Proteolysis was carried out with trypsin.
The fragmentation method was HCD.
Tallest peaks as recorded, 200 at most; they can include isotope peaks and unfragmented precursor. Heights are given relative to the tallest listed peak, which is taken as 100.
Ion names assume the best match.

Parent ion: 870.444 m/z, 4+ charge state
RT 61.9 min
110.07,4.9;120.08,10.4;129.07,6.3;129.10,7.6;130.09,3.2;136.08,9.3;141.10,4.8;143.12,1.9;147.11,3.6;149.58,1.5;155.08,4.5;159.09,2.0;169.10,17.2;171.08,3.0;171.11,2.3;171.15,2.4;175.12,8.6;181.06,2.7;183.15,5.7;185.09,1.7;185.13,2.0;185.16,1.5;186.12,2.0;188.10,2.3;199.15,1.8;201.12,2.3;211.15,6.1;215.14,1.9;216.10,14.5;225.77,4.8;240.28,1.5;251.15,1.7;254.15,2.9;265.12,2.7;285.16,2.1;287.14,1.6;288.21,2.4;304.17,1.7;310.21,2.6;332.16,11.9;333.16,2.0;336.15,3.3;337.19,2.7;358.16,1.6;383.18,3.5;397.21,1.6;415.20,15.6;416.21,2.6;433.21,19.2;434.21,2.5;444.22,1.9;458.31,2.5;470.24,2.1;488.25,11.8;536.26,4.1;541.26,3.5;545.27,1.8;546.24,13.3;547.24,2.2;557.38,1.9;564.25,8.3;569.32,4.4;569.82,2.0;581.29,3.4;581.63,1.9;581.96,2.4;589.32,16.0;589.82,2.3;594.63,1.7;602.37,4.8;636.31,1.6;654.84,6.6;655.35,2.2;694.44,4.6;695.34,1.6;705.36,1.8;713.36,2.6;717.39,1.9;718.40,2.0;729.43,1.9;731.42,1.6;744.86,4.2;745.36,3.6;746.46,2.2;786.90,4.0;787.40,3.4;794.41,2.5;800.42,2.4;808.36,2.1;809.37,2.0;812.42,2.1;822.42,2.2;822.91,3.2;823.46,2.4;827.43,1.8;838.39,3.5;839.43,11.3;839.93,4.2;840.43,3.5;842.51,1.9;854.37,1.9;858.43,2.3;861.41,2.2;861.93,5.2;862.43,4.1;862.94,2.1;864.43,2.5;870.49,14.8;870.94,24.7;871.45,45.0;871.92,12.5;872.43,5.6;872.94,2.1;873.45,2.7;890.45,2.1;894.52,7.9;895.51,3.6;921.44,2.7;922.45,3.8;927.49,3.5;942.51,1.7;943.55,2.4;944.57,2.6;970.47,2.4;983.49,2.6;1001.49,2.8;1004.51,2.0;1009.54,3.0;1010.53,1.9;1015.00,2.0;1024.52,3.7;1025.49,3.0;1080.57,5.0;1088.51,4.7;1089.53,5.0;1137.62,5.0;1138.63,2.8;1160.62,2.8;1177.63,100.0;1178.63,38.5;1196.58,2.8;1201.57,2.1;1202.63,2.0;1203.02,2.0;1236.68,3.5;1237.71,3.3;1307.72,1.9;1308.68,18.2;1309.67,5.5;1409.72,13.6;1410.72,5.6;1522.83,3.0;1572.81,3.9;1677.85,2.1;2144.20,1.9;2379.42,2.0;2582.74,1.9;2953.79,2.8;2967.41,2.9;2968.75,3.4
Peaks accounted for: 110.07 (imm H) | 136.08 (imm Y) | 175.12 (y1) | 188.10 (a2) | 216.10 (b2) | 285.16 (a3) | 536.26 (y10-NH3^2) | 581.29 (y17^3) | 581.63 (y17^3 iso1) | 581.96 (y17^3 iso2) | 602.37 (y6) | 717.39 (y7) | 744.86 (y14^2) | 745.36 (y14^2 iso1) | 822.91 (y16^2) | 864.43 (y8) | 943.55 (b9-H2O) | 970.47 (y19-NH3^2) | 983.49 (y9-H2O) | 1001.49 (y9) | 1024.52 (y10-CH4SO) | 1088.51 (y10) | 1237.71 (b11) | 1522.83 (b14)
Match: TNPLVSVLHLYDVANTPGVTADISHM[Oxidation]DTGAVVR [good, 90%]
Chemical formula: C151H244N42O50S | Theoretical neutral mass: 3477.7562 Da | Cleavages seen: 12 of 32 | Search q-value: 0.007 | Residues whose order the peaks leave open: T1-N2, P3-Y11, D12-A14, N15-T16, G18-V19, T20-I23, T28-V32